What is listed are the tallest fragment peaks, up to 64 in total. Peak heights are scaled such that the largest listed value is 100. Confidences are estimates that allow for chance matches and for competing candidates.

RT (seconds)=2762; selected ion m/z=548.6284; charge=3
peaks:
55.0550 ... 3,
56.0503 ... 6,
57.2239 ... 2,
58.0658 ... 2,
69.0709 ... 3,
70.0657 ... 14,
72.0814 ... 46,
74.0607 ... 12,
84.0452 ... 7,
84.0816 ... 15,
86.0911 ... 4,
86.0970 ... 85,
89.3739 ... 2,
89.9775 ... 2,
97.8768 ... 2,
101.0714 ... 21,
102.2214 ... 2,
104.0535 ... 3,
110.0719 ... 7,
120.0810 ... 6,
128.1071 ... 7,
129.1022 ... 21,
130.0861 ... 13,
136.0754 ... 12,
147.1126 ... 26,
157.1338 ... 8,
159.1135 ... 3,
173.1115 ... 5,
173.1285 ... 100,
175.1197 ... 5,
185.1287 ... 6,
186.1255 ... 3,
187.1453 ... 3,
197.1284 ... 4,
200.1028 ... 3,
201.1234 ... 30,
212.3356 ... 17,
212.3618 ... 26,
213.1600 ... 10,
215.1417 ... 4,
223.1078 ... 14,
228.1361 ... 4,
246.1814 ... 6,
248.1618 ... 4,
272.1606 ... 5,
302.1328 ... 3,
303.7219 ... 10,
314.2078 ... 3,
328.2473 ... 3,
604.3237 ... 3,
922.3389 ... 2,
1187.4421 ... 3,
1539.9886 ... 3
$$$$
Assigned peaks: y1 +K (147.1126), y1^2 (74.0607), y2 +V (246.1814), y3^2 +V (173.1285), b2 +TV (201.1234), b3 +I (314.2078), y1-H2O (129.1022), y1-NH3 (130.0861), internal-IA-CO (157.1338), internal-IA (185.1287), internal-AQ (200.1028), internal-VI (213.1600), internal-GGI (228.1361), imm V (72.0814), imm Q-NH3 (84.0452), imm K-NH3 (84.0816), imm L/I (86.0970), imm Q (101.0714), imm H (110.0719), imm Y (136.0754)
Proposed sequence: TVIAQGGIHYSGDVVK
Confidence in the match: good, 90%
Mods: none
Elemental formula: C73H118N20O23
Monoisotopic mass: 1642.8679 Da
Mass error: -2.7 ppm
Explained intensity: 71%
Bonds covered: 5 of 15
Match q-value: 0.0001
Measured neutral mass: 1642.863 Da

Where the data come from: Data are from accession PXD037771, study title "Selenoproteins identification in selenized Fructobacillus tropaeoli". Origin (species): Fructobacillus tropaeoli. Experimental condition: strain: CRL 2034; material: cell-free extract; medium: MRSf; time: 24 h growth; extract: size-exclusion chromatography selenium peak fraction, trypsin digest. Proteins were subjected to digestion with trypsin. Acquisition details: instrument Q Exactive HF, fragmentation HCD.